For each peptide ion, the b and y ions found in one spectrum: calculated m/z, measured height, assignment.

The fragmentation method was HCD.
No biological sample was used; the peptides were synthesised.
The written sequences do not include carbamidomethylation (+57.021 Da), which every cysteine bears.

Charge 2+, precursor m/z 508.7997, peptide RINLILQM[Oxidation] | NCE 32
- 166.0532 | 98 (y1+)
- 270.1924 | 2 (b2+)
- 294.1118 | 16 (y2+)
- 305.7054 | 3 (b5++)
- 384.2354 | 9 (b3+)
- 407.1959 | 8 (y3+)
- 497.3195 | 54 (b4+)
- 610.4035 | 100 (b5+)
- 723.4875 | 75 (b6+)
- 851.5461 | 46 (b7+)

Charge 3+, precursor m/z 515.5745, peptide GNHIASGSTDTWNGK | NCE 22
- 147.1128 | 3 (y1+)
- 204.1343 | 17 (y2+)
- 290.6455 | 4 (b6++)
- 303.1557 | 12 (y5++)
- 309.1306 | 10 (b3+)
- 318.1772 | 24 (y3+)
- 319.1562 | 6 (b7++)
- 360.6692 | 13 (y6++)
- 362.6723 | 12 (b8++)
- 411.1931 | 29 (y7++)
- 413.1961 | 14 (b9++)
- 422.2146 | 15 (b4+)
- 454.7090 | 5 (y8++)
- 470.7096 | 36 (b10++)
- 493.2518 | 17 (b5+)
- 504.2565 | 66 (y4+)
- 521.2334 | 13 (b11++)
- 580.2838 | 20 (b6+)
- 605.3042 | 79 (y5+)
- 614.2731 | 4 (b12++)
- 637.3052 | 32 (b7+)
- 720.3311 | 100 (y6+)
- 724.3373 | 42 (b8+)
- 821.3788 | 32 (y7+)
- 825.3849 | 5 (b9+)
- 908.4108 | 3 (y8+)
- 940.4119 | 7 (b10+)
- 1041.4596 | 3 (b11+)

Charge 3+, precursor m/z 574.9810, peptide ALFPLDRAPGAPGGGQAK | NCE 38
- 147.1128 | 50 (y1+)
- 185.1284 | 76 (b2+)
- 218.1499 | 41 (y2+)
- 307.6665 | 70 (y7++)
- 346.2085 | 3 (y3+)
- 403.2299 | 10 (y4+)
- 460.2514 | 22 (y5+)
- 517.2729 | 58 (y6+)
- 533.7913 | 21 (y12++)
- 591.3047 | 27 (y13++)
- 614.3256 | 97 (y7+)
- 647.8467 | 44 (y14++)
- 685.3628 | 3 (y8+)
- 696.3731 | 100 (y15++)
- 742.3842 | 7 (y9+)
- 769.9073 | 16 (y16++)
- 839.4370 | 22 (y10+)
- 910.4741 | 10 (y11+)

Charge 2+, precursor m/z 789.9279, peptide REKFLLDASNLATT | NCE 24
- 221.1132 | 33 (y2+)
- 286.1510 | 6 (b2+)
- 414.2459 | 6 (b3+)
- 561.3143 | 11 (b4+)
- 587.8144 | 56 (b10++)
- 644.3564 | 89 (b11++)
- 674.3984 | 17 (b5+)
- 677.3464 | 6 (y7+)
- 679.8750 | 100 (b12++)
- 730.3988 | 100 (b13++)
- 787.4825 | 28 (b6+)
- 902.5094 | 33 (b7+)
- 973.5466 | 17 (b8+)
- 1060.5786 | 11 (b9+)
- 1174.6215 | 17 (b10+)
- 1287.7056 | 17 (b11+)
- 1358.7427 | 28 (b12+)